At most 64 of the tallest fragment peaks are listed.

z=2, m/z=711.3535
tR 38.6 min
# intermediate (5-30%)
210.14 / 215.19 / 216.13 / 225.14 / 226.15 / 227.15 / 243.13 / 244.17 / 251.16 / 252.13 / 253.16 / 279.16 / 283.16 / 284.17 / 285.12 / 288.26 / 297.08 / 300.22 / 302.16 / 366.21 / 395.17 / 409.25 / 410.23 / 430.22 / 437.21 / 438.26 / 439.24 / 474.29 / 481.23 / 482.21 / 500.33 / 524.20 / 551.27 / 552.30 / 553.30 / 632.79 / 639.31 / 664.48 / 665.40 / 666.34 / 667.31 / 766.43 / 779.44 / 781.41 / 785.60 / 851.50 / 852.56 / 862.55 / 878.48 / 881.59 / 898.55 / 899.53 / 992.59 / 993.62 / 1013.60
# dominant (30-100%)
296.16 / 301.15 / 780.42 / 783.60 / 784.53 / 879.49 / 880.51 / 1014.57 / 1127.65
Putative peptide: [Carbamyl]-DHLDDPVIGELR
Conf.: 80%
Competing matches: something else - 20%
Fragment annotation:
* 288.26 = y2
* 296.16 = b2
* 409.25 = b3
* 474.29 = y4
* 524.20 = b4
* 639.31 = b5
* 783.60 = y7
* 898.55 = y8
* 1013.60 = y9

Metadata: Peptides were produced with trypsin as the protease. Fragmentation | HCD. Expect fragment mass errors of up to 0.5 m/z.